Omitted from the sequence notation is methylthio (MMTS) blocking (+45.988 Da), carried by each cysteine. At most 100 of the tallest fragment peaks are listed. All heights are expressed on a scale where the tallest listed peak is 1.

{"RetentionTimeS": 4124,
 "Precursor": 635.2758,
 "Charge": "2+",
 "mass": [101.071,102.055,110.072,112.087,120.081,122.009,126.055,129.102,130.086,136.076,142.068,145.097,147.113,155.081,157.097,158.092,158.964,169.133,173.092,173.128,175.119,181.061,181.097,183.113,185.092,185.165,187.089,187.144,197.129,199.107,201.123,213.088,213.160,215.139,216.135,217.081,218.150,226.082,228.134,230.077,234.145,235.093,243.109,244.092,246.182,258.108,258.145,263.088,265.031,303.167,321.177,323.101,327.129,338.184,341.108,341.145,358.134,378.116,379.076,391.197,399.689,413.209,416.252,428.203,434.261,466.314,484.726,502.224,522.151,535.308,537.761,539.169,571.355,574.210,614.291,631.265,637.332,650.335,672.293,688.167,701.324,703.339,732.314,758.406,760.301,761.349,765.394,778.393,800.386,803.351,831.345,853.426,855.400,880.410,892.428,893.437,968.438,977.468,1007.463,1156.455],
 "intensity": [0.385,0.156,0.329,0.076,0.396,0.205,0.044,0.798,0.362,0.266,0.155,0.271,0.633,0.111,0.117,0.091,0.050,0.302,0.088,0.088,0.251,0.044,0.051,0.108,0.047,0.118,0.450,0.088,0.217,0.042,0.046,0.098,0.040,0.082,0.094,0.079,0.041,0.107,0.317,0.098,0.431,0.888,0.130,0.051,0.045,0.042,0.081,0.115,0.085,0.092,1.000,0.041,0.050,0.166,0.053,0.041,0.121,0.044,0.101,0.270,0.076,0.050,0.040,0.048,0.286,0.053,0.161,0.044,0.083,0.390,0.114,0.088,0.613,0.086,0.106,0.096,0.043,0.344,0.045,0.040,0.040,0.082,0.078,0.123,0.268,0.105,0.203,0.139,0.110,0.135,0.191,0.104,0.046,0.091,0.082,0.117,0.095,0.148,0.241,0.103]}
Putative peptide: ICDNQDTISSK, 0.99
Modified residues: only the fixed ones; Intensity explained: 41%; Bond coverage: 10 of 10; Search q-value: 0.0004; Taxon: Bos taurus; Measured neutral mass: 1268.537 Da
Fragment annotation: 101.071 = immonium Q, 129.102 = y1-H2O, 130.086 = y1-NH3, 147.113 = y1, 216.135 = y2-H2O, 234.145 = y2, 235.093 = a2, 263.088 = b2, 303.167 = y3-H2O, 321.177 = y3, 358.134 = internal DNQ, 378.116 = b3, 379.076 = internal CDN, 416.252 = y4-H2O, 434.261 = y4, 535.308 = y5, 650.335 = y6, 778.393 = y7, 892.428 = y8, 1007.463 = y9, 1156.455 = y10

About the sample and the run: Taxonomy: Homo sapiens. The sample: strain: MV4-11; material: nuclear extract of leukemia cells; treatment: anti-BRD4 pull-down; extract: BRD4 immunopurification, on-bead digest. Protein cleavage by trypsin. MS/MS on Q Exactive, fragmentation by HCD.